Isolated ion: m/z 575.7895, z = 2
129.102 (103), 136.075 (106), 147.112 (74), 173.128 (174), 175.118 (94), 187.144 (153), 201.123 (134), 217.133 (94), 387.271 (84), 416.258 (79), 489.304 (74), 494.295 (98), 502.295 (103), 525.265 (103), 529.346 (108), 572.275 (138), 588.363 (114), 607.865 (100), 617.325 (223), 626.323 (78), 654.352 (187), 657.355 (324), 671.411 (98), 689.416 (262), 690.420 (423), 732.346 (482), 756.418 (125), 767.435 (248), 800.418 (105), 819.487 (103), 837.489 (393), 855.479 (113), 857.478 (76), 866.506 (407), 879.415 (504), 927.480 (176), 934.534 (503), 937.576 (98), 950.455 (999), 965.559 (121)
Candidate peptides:
1. SLAFDDDIVR (prob. 0.99)
Elemental formula: C50H79N13O18
Monoisotopic mass: 1149.5666 Da
Mass error: -1.9 ppm
Matched intensity: 35%
Bonds covered: 7 of 9
Matched peaks: 950.455 is y8, 879.415 is y7, 732.346 is y6, 617.325 is y5, 173.128 is a2, 201.123 is b2, 502.295 is y4, 175.118 is y1, 387.271 is y3

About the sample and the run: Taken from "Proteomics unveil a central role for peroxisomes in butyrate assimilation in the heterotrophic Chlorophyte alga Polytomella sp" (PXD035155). The sample was taken from Polytomella sp. SAG 198.80. Protein cleavage by trypsin. Acquired on Q Exactive HF.